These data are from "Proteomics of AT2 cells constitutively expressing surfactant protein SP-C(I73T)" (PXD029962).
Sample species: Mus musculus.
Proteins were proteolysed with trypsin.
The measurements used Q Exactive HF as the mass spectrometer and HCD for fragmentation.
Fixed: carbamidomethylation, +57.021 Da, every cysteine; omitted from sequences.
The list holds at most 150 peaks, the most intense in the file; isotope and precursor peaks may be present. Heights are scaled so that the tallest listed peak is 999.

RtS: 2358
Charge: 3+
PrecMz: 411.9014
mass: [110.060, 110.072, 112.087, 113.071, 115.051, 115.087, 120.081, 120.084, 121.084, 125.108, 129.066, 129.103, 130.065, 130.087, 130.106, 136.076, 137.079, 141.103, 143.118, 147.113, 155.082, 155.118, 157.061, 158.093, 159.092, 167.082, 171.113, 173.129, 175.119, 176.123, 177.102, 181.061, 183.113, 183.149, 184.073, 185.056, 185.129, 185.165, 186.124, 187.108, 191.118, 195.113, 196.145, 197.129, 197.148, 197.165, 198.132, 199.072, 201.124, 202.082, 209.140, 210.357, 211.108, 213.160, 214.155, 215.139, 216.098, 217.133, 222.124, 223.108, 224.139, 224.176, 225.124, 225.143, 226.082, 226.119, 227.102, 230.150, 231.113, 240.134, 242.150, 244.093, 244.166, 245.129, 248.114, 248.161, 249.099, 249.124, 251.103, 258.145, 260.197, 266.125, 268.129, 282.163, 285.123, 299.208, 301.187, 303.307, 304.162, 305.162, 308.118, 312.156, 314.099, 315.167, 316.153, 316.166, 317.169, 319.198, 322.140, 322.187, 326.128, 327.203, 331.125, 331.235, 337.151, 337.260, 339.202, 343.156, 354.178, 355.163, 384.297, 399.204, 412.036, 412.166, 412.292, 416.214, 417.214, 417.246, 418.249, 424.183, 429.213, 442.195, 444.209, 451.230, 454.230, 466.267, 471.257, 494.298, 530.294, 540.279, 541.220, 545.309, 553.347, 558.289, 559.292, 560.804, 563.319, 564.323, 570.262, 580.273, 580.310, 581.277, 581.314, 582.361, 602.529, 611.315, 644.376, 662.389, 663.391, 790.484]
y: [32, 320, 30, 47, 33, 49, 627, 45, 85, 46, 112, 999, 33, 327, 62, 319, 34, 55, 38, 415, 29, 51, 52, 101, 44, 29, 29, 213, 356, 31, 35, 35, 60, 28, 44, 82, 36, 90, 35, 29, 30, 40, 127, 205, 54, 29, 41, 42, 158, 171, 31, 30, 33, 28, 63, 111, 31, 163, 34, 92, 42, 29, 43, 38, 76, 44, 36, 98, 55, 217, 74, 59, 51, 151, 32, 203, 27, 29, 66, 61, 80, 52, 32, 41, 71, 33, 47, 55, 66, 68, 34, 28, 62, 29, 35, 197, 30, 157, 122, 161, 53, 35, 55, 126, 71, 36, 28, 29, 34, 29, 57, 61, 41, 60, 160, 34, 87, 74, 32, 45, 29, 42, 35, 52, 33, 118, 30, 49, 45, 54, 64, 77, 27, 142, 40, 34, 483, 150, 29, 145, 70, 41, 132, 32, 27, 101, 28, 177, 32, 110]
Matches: {"LSNEKVPFATK": "firm"}
Modifications: none; Error: +4.8 ppm; Matched intensity: 40%; Protein match: Chitinase-3-like protein 1 (Chi3l1, Q61362); Species: Mus musculus
Fragment annotation:
- imm F, 120.081
- imm F isotope, 121.084
- y1-H2O, 129.103
- y1-NH3, 130.087
- y1-H2O isotope, 130.106
- y1, 147.113
- a2, 173.129
- b2-H2O, 183.113
- b2, 201.124
- y4-NH3²⁺, 225.124
- y2-H2O, 230.150
- y2, 248.161
- y5²⁺, 282.163
- y3-H2O, 301.187
- b3, 315.167
- internal PFA, 316.166
- internal PFA isotope, 317.169
- y3, 319.198
- internal SNE, 331.125
- a4, 416.214
- internal PFAT, 417.214
- b4, 444.209
- y4, 466.267
- internal NEKV, 471.257
- y5-H2O, 545.309
- y10²⁺, 560.804
- y5, 563.319
- y5 isotope, 564.323
- y6-H2O, 644.376
- y6, 662.389
- y6 isotope, 663.391
- y7, 790.484